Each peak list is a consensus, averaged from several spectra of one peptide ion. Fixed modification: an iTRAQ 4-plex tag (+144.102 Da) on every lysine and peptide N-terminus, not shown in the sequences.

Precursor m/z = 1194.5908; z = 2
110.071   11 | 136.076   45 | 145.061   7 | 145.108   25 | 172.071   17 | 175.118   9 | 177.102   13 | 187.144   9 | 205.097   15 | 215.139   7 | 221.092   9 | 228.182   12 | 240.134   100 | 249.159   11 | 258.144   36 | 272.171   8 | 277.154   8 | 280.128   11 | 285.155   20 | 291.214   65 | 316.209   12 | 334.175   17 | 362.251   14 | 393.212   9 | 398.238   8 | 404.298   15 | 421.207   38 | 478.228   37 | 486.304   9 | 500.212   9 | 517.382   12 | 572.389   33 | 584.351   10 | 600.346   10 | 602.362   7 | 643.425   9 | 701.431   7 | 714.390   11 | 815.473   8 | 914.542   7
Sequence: IDINNYYNDQNMNDLIK (confidence 90%)
Share of listed intensity explained: 27%
Cleavages seen: 6 of 16
Residues the ladder does not order: I1-I3, Y6-D14
Fragment assignments:
291.21 → y1
404.30 → y2
517.38 → y3
486.30 → b3
600.35 → b4
714.39 → b5
136.08 → Y immonium
145.11 → whole tag

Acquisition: Organism of origin: Plasmodium falciparum. For these spectra the fragmentation method was HCD.